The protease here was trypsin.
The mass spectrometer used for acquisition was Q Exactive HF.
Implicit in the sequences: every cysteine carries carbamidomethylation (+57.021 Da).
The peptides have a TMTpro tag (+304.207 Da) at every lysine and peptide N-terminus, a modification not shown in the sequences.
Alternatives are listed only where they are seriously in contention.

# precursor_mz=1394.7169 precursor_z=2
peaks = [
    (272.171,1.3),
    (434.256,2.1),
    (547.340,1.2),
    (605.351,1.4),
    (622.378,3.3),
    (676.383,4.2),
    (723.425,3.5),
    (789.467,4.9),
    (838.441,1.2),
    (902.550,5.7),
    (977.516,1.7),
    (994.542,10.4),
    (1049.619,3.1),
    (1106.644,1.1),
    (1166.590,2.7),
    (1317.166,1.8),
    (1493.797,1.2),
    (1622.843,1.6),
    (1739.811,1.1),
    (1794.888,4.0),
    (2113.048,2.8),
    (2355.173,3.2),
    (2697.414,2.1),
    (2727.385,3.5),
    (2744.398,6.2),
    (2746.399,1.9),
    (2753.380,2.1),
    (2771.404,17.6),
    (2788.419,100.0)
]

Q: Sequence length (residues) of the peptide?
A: 22 residues long.

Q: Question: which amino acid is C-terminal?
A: Arginine (R).

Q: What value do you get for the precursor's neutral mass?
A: It is 2787.419 Da, since (m/z − 1.00728) × 2 gives that value.

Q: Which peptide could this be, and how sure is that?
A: ELELLFGCQVEGDAAETPPRPR
ID confidence: 99%
Alternatives: none

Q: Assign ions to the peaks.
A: 2788.419 prec, 994.542 y(9), 902.550 b(5), 789.467 b(4), 676.383 b(3), 1794.888 b(13), 723.425 y(6), 622.378 y(5), 2355.173 y(21), 1049.619 b(6), 2113.048 y(19), 1166.590 y(11), 434.256 b(1), 977.516 y(9)-17, 1622.843 b(11), 605.351 y(5)-17, 272.171 y(2), 547.340 b(2), 1493.797 b(10), 1106.644 b(7), 1739.811 y(16)